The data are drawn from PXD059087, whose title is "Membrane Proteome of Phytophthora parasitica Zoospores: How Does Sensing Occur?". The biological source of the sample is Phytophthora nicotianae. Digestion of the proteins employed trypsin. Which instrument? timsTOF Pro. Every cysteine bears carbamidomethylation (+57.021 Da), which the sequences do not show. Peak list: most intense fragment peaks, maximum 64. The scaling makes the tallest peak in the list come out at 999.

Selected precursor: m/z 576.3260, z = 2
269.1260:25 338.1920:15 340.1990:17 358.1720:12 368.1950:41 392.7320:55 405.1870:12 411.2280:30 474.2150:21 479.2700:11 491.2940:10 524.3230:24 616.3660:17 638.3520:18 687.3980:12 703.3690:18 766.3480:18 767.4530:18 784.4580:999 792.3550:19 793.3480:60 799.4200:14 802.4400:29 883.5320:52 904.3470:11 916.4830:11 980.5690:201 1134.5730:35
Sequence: GNPVPAIELNK, probability 0.99
Modified residues: none | Explained intensity: 80% | Bonds covered: 5 of 10 | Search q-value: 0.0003 | Observed mass: 1150.637 Da
Fragment annotation: y5 616.37, y6 687.40, y7 784.46, y7++ 392.73, y8 883.53, y9 980.57, b3 269.13, b4 368.20, a4 340.20, int(PAIELN) 638.35